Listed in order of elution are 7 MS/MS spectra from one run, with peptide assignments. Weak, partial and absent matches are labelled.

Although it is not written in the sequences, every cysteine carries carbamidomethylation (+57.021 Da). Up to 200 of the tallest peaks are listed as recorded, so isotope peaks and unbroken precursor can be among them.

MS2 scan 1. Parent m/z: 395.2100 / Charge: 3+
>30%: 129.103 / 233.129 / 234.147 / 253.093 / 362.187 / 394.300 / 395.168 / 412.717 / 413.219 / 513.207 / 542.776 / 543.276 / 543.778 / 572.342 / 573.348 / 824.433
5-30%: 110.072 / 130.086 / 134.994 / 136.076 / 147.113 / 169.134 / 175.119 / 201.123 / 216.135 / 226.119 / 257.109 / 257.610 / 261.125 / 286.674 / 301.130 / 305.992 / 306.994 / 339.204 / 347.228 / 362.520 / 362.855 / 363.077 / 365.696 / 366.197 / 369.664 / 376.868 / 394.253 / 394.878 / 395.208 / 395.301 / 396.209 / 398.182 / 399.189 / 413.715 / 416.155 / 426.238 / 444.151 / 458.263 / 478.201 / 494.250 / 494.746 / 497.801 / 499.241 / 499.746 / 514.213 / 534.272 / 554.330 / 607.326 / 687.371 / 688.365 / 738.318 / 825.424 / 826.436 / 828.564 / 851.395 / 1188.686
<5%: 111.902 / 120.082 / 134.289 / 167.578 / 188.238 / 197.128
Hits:
1) VPYHDPQISK [0.99]
Protein match: Nuclear protein MDM1 (MDM1, Q8TC05)
Protein's organism: Homo sapiens
Peak annotations:
147.113 → y1
234.147 → y2
347.228 → y3
572.342 → y5
286.674 → y5++
687.371 → y6
824.433 → y7
412.717 → y7++
494.250 → y8++
542.776 → y9++
362.187 → y9+++
197.128 → b2
129.103 → y1-H2O
130.086 → y1-NH3
216.135 → y2-H2O
458.263 → y4-NH3
554.330 → y5-H2O
169.134 → a2
395.208 → parent+++
201.123 → internal IS
226.119 → internal PQ
233.129 → internal PY-CO
253.093 → internal HD
261.125 → internal PY
301.130 → internal YH
339.204 → internal PQI
398.182 → internal PYH
416.155 → internal YHD
426.238 → internal PQIS
513.207 → internal PYHD
738.318 → internal PYHDPQ
110.072 → H immonium
136.076 → Y immonium
362.520 → y9+++ isotope
362.855 → y9+++ 2nd isotope
413.219 → y7++ isotope
514.213 → internal PYHD isotope
543.276 → y9++ isotope
543.778 → y9++ 2nd isotope
573.348 → y5 isotope

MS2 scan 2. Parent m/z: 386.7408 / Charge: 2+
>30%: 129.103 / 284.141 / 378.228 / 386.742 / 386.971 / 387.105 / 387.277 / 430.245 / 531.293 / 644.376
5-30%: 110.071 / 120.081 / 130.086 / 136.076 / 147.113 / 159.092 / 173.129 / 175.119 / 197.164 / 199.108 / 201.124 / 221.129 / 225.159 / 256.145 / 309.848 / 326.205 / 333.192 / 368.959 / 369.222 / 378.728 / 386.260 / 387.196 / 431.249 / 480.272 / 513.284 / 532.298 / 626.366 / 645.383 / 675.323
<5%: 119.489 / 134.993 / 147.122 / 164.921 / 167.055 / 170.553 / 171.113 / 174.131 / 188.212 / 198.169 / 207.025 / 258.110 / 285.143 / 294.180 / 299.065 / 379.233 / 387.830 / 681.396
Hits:
1) KLTPWK [0.99]
Protein match: Nuclear protein MDM1 (MDM1, Q8TC05)
Protein's organism: Homo sapiens
Peak annotations:
147.113 → y1
333.192 → y2
430.245 → y3
531.293 → y4
644.376 → y5
626.366 → b5
129.103 → y1-H2O
130.086 → y1-NH3
513.284 → y4-H2O
225.159 → b2-NH3
326.205 → b3-NH3
378.228 → parent-NH3++
386.742 → parent++
171.113 → internal TP-CO
199.108 → internal TP
256.145 → internal PW-CO
284.141 → internal PW
159.092 → W immonium
285.143 → internal PW isotope
378.728 → parent-NH3++ isotope
379.233 → parent-NH3++ 2nd isotope
431.249 → y3 isotope
532.298 → y4 isotope
645.383 → y5 isotope

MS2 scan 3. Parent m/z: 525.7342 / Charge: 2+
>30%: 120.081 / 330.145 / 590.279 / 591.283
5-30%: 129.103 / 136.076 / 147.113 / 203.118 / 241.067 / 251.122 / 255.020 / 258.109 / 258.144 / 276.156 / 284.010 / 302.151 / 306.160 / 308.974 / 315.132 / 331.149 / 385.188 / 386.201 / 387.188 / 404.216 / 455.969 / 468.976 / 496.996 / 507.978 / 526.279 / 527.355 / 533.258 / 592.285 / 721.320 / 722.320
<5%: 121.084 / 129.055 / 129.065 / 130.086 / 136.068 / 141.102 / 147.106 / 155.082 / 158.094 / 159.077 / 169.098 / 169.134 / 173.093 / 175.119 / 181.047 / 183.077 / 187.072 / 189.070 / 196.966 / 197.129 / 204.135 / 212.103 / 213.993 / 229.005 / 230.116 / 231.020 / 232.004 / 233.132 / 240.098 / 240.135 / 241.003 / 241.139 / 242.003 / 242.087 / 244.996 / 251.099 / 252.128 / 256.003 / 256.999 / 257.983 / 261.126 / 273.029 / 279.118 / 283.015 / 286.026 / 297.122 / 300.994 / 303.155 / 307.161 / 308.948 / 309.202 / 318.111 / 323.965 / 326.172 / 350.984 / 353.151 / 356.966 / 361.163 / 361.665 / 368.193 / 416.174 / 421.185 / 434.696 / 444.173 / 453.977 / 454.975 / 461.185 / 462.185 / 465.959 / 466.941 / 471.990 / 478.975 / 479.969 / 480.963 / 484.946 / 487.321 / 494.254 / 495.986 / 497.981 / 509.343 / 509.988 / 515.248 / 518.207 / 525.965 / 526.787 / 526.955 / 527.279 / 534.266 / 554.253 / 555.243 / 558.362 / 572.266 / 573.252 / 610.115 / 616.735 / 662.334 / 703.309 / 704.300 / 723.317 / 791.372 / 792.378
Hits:
1) (-17.03)-QAFMGEQEK [0.99]
Protein match: Nuclear protein MDM1 (MDM1, Q8TC05)
Protein's organism: Homo sapiens
Peak annotations:
147.113 → y1
276.156 → y2
404.216 → y3
533.258 → y4
590.279 → y5
721.320 → y6
361.163 → y6++
434.696 → y7++
183.077 → b2
330.145 → b3
461.185 → b4
518.207 → b5
129.103 → y1-H2O
130.086 → y1-NH3
258.144 → y2-H2O
386.201 → y3-H2O
387.188 → y3-NH3
515.248 → y4-H2O
572.266 → y5-H2O
573.252 → y5-NH3
703.309 → y6-H2O
704.300 → y6-NH3
155.082 → a2
302.151 → a3
159.077 → internal GE-CO
187.072 → internal GE
189.070 → internal MG
230.116 → internal EQ-CO
240.098 → internal EQ-H2O
251.122 → internal FM-CO
258.109 → internal EQ
279.118 → internal FM
297.122 → internal GEQ-H2O
315.132 → internal GEQ
318.111 → internal MGE
444.173 → internal GEQE
120.081 → F immonium
121.084 → F immonium isotope
252.128 → internal FM-CO isotope
303.155 → a3 isotope
331.149 → b3 isotope
361.665 → y6++ isotope
462.185 → b4 isotope
534.266 → y4 isotope
591.283 → y5 isotope
592.285 → y5 2nd isotope
722.320 → y6 isotope
723.317 → y6 2nd isotope

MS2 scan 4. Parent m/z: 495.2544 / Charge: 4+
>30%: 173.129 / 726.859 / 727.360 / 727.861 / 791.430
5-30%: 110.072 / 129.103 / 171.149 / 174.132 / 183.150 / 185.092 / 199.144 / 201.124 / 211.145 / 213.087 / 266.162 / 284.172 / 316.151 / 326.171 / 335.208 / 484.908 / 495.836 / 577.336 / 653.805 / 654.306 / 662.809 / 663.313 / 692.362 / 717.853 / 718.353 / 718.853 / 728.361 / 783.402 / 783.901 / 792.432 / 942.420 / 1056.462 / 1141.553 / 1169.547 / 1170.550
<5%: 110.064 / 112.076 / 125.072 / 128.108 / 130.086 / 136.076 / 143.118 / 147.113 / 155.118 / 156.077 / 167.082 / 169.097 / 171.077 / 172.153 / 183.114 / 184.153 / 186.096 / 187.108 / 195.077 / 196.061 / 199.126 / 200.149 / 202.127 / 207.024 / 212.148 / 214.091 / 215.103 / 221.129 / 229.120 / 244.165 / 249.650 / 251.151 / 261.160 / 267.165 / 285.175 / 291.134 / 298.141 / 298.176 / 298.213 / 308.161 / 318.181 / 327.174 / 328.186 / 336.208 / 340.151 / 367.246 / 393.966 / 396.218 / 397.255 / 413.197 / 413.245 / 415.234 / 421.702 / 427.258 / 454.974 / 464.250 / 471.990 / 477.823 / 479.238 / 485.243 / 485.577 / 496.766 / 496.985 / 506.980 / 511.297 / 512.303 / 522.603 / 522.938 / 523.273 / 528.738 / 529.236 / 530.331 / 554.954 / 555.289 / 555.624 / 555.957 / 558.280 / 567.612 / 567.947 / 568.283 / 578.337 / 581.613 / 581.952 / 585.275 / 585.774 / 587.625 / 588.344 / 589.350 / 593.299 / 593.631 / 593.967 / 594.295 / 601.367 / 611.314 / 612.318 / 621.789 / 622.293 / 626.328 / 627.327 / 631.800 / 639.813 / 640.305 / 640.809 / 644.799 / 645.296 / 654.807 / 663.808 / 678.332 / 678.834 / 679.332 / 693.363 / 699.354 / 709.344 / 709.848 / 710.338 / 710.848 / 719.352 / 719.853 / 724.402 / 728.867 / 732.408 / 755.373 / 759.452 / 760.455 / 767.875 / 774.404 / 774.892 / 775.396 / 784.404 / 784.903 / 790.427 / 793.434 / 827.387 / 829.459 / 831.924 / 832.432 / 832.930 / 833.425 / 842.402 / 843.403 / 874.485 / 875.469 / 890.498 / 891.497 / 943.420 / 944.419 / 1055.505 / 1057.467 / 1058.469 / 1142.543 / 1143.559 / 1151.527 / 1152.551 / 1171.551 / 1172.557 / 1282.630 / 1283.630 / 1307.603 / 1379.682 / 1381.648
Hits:
1) TVDPLPLREDSEDNIHK [0.99]
Protein match: Nuclear protein MDM1 (MDM1, Q8TC05)
Protein's organism: Homo sapiens
Peak annotations:
147.113 → y1
284.172 → y2
397.255 → y3
511.297 → y4
626.328 → y5
755.373 → y6
842.402 → y7
421.702 → y7++
621.789 → y10++
678.332 → y11++
726.859 → y12++
484.908 → y12+++
783.402 → y13++
522.603 → y13+++
831.924 → y14++
554.954 → y14+++
593.299 → y15+++
201.124 → b2
316.151 → b3
129.103 → y1-H2O
130.086 → y1-NH3
266.162 → y2-H2O
717.853 → y12-H2O++
774.892 → y13-NH3++
183.114 → b2-H2O
298.141 → b3-H2O
173.129 → a2
183.150 → internal PL-CO
185.092 → internal DP-CO
187.108 → internal VD-CO
211.145 → internal PL
213.087 → internal DP
215.103 → internal VD
251.151 → internal IH
326.171 → internal DPL
367.246 → internal PLR
611.314 → internal PLRED
110.072 → H immonium
174.132 → a2 isotope
184.153 → internal PL-CO isotope
186.096 → internal DP-CO isotope
202.127 → b2 isotope
212.148 → internal PL isotope
214.091 → internal DP isotope
267.165 → y2-H2O isotope
285.175 → y2 isotope
327.174 → internal DPL isotope
485.243 → y12+++ isotope
485.577 → y12+++ 2nd isotope
512.303 → y4 isotope
522.938 → y13+++ isotope
523.273 → y13+++ 2nd isotope
555.289 → y14+++ isotope
555.624 → y14+++ 2nd isotope
555.957 → y14+++ 3rd isotope
593.631 → y15+++ isotope
593.967 → y15+++ 2nd isotope
612.318 → internal PLRED isotope
622.293 → y10++ isotope
627.327 → y5 isotope
678.834 → y11++ isotope
679.332 → y11++ 2nd isotope
718.353 → y12-H2O++ isotope
718.853 → y12-H2O++ 2nd isotope
719.352 → y12-H2O++ 3rd isotope
727.360 → y12++ isotope
727.861 → y12++ 2nd isotope
728.361 → y12++ 3rd isotope
775.396 → y13-NH3++ isotope
783.901 → y13++ isotope
784.404 → y13++ 2nd isotope
784.903 → y13++ 3rd isotope
832.432 → y14++ isotope
832.930 → y14++ 2nd isotope
833.425 → y14++ 3rd isotope
843.403 → y7 isotope

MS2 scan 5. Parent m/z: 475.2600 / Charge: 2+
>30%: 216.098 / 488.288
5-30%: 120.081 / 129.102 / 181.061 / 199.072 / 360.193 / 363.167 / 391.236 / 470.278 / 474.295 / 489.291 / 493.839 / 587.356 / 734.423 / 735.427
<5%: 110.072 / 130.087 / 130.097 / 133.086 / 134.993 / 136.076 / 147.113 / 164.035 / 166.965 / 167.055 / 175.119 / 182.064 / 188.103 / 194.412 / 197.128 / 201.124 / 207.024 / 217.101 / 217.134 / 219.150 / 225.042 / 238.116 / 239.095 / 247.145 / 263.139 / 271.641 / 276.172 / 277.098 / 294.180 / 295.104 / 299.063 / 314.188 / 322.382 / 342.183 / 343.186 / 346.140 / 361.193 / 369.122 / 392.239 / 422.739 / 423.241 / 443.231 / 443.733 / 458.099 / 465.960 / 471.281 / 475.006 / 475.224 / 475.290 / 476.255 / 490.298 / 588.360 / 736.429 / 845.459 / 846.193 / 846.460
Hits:
1) SQFVPPFK [0.99]
Protein match: Nuclear protein MDM1 (MDM1, Q8TC05)
Protein's organism: Homo sapiens
Peak annotations:
147.113 → y1
294.180 → y2
391.236 → y3
488.288 → y4
587.356 → y5
734.423 → y6
216.098 → b2
363.167 → b3
129.102 → y1-H2O
130.087 → y1-NH3
276.172 → y2-H2O
470.278 → y4-H2O
845.459 → y7-NH3
199.072 → b2-NH3
346.140 → b3-NH3
188.103 → a2
197.128 → internal VP
219.150 → internal FV-CO
247.145 → internal FV
342.183 → internal PPF
120.081 → F immonium
217.101 → b2 isotope
343.186 → internal PPF isotope
392.239 → y3 isotope
471.281 → y4-H2O isotope
489.291 → y4 isotope
490.298 → y4 2nd isotope
588.360 → y5 isotope
735.427 → y6 isotope
736.429 → y6 2nd isotope
846.460 → y7-NH3 isotope

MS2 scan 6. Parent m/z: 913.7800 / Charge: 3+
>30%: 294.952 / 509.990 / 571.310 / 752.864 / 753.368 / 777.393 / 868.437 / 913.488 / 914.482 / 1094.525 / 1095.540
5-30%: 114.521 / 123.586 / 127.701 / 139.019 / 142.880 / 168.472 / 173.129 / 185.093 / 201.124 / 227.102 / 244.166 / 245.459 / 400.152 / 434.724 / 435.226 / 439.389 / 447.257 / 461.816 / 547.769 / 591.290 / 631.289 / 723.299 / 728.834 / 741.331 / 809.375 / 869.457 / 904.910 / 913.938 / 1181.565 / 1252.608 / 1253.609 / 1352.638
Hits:
1) SLEWNGAISESNVVASPEPEAPETPK isolated at M+1 [0.80]
2) SLEWN(+0.98)GAISESNVVASPEPEAPETPK [0.05]
A deamidated peptide is hard to tell from a heavier isotope of the unmodified one.
Protein match: Nuclear protein MDM1 (MDM1, Q8TC05)
Protein's organism: Homo sapiens
Peak annotations (first sequence):
244.166 → y2
571.310 → y5
868.437 → y8
434.724 → y8++
1094.525 → y10
547.769 → y10++
1181.565 → y11
591.290 → y11++
1252.608 → y12
201.124 → b2
741.331 → b7-NH3
173.129 → a2
185.093 → internal SP
227.102 → internal PE
435.226 → y8++ isotope
1253.609 → y12 isotope

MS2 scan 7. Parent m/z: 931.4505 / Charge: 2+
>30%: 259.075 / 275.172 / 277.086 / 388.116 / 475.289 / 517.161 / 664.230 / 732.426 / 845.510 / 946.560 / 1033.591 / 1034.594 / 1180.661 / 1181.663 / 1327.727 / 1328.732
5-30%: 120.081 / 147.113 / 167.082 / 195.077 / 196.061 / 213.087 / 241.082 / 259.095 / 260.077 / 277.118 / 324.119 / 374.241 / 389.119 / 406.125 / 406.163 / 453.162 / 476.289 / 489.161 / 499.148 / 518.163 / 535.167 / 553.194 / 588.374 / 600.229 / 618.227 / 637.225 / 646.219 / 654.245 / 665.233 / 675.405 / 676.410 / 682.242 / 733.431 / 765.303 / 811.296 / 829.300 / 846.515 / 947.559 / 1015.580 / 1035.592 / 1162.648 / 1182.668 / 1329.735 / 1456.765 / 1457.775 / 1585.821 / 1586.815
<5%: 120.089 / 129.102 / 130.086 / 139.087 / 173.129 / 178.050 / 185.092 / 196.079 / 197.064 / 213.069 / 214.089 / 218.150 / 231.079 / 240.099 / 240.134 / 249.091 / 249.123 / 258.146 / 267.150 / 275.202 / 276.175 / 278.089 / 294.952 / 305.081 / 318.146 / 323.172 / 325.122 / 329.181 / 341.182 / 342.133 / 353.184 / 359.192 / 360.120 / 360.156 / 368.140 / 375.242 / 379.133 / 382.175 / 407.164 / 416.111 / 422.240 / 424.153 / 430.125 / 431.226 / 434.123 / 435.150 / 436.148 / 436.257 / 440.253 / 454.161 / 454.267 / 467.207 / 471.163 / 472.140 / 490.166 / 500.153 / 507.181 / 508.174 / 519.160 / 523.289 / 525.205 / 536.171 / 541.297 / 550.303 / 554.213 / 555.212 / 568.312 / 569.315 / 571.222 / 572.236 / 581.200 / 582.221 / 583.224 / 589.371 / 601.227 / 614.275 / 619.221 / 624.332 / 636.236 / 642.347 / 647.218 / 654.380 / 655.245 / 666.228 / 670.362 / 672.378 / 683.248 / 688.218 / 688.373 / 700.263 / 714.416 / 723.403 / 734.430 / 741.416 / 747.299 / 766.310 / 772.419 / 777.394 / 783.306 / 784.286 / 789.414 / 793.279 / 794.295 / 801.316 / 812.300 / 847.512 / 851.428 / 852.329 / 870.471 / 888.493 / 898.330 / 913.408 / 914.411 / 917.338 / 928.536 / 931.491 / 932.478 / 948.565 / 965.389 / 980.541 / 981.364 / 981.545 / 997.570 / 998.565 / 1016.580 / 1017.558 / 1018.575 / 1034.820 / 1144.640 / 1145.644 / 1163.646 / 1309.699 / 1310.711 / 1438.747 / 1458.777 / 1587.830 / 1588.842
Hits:
1) EM(+15.99)EEFFSTLGSLTVGAK [0.99]
Protein match: Rho GTPase-activating protein 22 (ARHGAP22, Q7Z5H3)
Protein's organism: Homo sapiens
Peak annotations:
147.113 → y1
218.150 → y2
275.172 → y3
374.241 → y4
475.289 → y5
588.374 → y6
675.405 → y7
732.426 → y8
845.510 → y9
946.560 → y10
1033.591 → y11
1180.661 → y12
1327.727 → y13
1456.765 → y14
1585.821 → y15
277.086 → b2
406.125 → b3
535.167 → b4
682.242 → b5
129.102 → y1-H2O
130.086 → y1-NH3
258.146 → y3-NH3
714.416 → y8-H2O
1015.580 → y11-H2O
1162.648 → y12-H2O
1310.711 → y13-NH3
213.087 → b2-CH4SO
259.075 → b2-H2O
388.116 → b3-H2O
517.161 → b4-H2O
664.230 → b5-H2O
811.296 → b6-H2O
898.330 → b7-H2O
249.091 → a2
654.245 → a5
241.082 → internal EE-H2O
249.123 → internal EF-CO
259.095 → internal EE
277.118 → internal EF
329.181 → internal TVGA
359.192 → internal STLG
382.175 → internal FFS
406.163 → internal EEF
553.194 → internal M(+15.99)EEF
120.081 → F immonium
214.089 → b2-CH4SO isotope
260.077 → b2-H2O isotope
276.175 → y3 isotope
278.089 → b2 isotope
375.242 → y4 isotope
389.119 → b3-H2O isotope
407.164 → internal EEF isotope
476.289 → y5 isotope
518.163 → b4-H2O isotope
536.171 → b4 isotope
655.245 → a5 isotope
665.233 → b5-H2O isotope
676.410 → y7 isotope
683.248 → b5 isotope
733.431 → y8 isotope
734.430 → y8 2nd isotope
812.300 → b6-H2O isotope
846.515 → y9 isotope
847.512 → y9 2nd isotope
947.559 → y10 isotope
948.565 → y10 2nd isotope
1016.580 → y11-H2O isotope
1034.594 → y11 isotope
1035.592 → y11 2nd isotope
1163.646 → y12-H2O isotope
1181.663 → y12 isotope
1182.668 → y12 2nd isotope
1328.732 → y13 isotope
1329.735 → y13 2nd isotope
1457.775 → y14 isotope
1458.777 → y14 2nd isotope
1586.815 → y15 isotope
1587.830 → y15 2nd isotope
1588.842 → y15 3rd isotope

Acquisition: Organism of origin: Homo sapiens. The peptides result from digestion with trypsin. The experiment used HCD for fragmentation.